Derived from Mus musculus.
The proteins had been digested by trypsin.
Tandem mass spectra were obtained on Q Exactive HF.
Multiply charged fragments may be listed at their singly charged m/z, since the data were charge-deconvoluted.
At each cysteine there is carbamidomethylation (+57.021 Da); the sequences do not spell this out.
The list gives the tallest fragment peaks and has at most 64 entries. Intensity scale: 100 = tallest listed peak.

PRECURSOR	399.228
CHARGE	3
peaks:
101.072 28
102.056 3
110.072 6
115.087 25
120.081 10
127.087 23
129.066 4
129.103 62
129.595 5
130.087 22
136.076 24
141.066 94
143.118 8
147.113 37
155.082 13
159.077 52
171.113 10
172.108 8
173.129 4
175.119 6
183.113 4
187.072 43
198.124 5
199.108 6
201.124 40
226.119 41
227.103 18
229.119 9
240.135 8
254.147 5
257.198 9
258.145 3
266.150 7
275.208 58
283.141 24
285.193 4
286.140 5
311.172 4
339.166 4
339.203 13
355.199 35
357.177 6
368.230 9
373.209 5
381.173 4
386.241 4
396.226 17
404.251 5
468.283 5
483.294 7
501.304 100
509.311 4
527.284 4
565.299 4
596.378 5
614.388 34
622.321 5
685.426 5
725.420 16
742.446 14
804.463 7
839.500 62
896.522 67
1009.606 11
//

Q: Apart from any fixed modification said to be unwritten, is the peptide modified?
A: No modifications to list.

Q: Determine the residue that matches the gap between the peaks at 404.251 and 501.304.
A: The difference is 97.053, which corresponds to proline (P), residue mass 97.053.

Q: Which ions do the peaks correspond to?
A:
mz,ion
101.07,imm. Q
102.06,imm. E
127.09,internal-GP-CO
129.10,y1-H2O
129.60,y2-NH3²⁺
130.09,y1-NH3
143.12,internal-LG-CO
147.11,y1
155.08,internal-GP
159.08,a2
171.11,internal-LG
187.07,b2
198.12,internal-PQ-CO
199.11,internal-PE-CO
201.12,internal-DL-CO
226.12,internal-PQ
227.10,internal-PE
229.12,internal-DL
240.14,internal-EK-H2O
257.20,y2-H2O
258.15,internal-EK
275.21,y2
283.14,internal-GPQ
286.14,internal-DLG
339.17,b4-H2O
339.20,internal-PQL
355.20,internal-PEK
357.18,b4
386.24,y3-H2O
396.23,internal-LGPQ
404.25,y3
468.28,internal-LPEK
483.29,y4-H2O
501.30,y4
565.30,internal-PQLPE
596.38,y5-H2O
614.39,y5
725.42,y6-NH3
742.45,y6
839.50,y7
896.52,y8
1009.61,y9

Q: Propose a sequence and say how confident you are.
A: ADLGPQLPEKK [99%]

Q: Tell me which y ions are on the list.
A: y1, y2, y3, y4, y5, y6, y7, y8 and y9.

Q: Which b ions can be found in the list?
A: b2 and b4.

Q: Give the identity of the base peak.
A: Assignment for m/z 501.304: y4, i.e. the last 4 residues (PEKK), charge 1+.

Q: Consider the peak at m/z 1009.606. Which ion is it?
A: The annotation at m/z 1009.606 is y9, which stands for the last 9 residues (LGPQLPEKK), charge 1+.